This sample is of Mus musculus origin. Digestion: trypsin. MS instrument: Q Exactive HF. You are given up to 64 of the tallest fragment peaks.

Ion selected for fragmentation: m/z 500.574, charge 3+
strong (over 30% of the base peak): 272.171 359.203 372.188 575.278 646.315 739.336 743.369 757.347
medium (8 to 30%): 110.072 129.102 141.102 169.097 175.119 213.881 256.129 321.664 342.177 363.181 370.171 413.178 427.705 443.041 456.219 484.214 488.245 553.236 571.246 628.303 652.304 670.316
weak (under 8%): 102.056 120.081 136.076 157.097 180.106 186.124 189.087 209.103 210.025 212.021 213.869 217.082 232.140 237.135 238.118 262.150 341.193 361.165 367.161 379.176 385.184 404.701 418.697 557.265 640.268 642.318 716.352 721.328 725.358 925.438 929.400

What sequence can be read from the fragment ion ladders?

A neutral mass of 1498.700 Da follows from the precursor at m/z 500.574 with charge 3+.

y series, C-terminal residue first, counted from water plus a proton (19.018):
y1 175.119: +156.101 = R
y2 262.150: +87.031 = S
y3 359.203: +97.053 = P
y4 488.245: +129.042 = E
y5 575.278: +87.033 = S
y6 646.315: +71.037 = A
y7 743.369: +97.054 = P
Remaining mass between the last y ion and MH+: 756.34 = a gap, left open

Series: b; read from: N-terminus; start: a proton (1.007):
b(n) 413.178: +412.171 = a gap, left open
b(n) 484.214: +71.036 = A
b(n) 571.246: +87.032 = S
b(n) 670.316: +99.070 = V
b(n) 757.347: +87.031 = S
b(n) 925.438: +168.091 = a gap that could be A + P

So far the sequence reads <gap 412.171>ASVSPASEPSR, with masses in place of the unread parts.

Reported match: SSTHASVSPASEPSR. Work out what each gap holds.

The gap of 412.171 is SSTH, calculated 412.171.
The peptide's calculated mass is 1498.701 Da.

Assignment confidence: 99%
Ion assignments:
* 102.056 = imm. E
* 110.072 = imm. H
* 141.102 = int PA-CO
* 169.097 = int PA
* 175.119 = y1
* 180.106 = y3(2+)
* 189.087 = int ST
* 209.103 = int HA
* 217.082 = int SE
* 238.118 = int SPA-H2O
* 256.129 = int SPA
* 262.150 = y2
* 341.193 = y3-H2O
* 342.177 = y3-NH3
* 359.203 = y3
* 363.181 = y7-H2O(2+)
* 370.171 = b8-H2O(2+)
* 372.188 = y7(2+)
* 379.176 = b8(2+)
* 385.184 = a4
* 413.178 = b4
* 418.697 = b9-H2O(2+)
* 427.705 = b9(2+)
* 456.219 = a5
* 484.214 = b5
* 488.245 = y4
* 553.236 = b6-H2O
* 557.265 = y5-H2O
* 571.246 = b6
* 575.278 = y5
* 628.303 = y6-H2O
* 642.318 = a7
* 646.315 = y6
* 652.304 = b7-H2O
* 670.316 = b7
* 725.358 = y7-H2O
* 739.336 = b8-H2O
* 743.369 = y7
* 757.347 = b8
* 925.438 = b10